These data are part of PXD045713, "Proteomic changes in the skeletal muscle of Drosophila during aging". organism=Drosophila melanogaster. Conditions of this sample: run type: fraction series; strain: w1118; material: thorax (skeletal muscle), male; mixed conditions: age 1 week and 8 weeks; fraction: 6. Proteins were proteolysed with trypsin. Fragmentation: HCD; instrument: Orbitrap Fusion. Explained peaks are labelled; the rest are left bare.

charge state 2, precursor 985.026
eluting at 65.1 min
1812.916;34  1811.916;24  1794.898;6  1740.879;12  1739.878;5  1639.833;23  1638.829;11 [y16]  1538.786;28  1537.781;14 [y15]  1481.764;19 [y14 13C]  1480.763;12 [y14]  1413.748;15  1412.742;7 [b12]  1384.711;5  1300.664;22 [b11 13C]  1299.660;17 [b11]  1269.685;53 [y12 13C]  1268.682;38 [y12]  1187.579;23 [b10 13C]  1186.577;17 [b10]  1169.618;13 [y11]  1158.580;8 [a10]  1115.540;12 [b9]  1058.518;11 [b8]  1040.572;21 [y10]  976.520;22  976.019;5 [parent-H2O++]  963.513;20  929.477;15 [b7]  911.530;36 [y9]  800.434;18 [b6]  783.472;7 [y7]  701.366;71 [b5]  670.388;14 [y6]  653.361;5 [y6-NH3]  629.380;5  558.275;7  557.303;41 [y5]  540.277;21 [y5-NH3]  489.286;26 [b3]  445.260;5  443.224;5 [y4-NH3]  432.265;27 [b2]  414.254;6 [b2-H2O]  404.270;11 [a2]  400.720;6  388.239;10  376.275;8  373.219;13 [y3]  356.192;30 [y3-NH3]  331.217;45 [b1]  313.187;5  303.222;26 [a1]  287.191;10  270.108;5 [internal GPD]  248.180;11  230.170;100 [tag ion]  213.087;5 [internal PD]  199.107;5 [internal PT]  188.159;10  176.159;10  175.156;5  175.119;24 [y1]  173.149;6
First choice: [TMT6plex]-TTGPDVEEGALLPSPTR (near certain, 99%)
Molecular formula: C82[13C]4H142N21[15N]O30; Calculated monoisotopic mass: 1968.0367 Da; Matched intensity: 75%; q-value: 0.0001; Species: Drosophila melanogaster; Precursor neutral mass: 1968.037 Da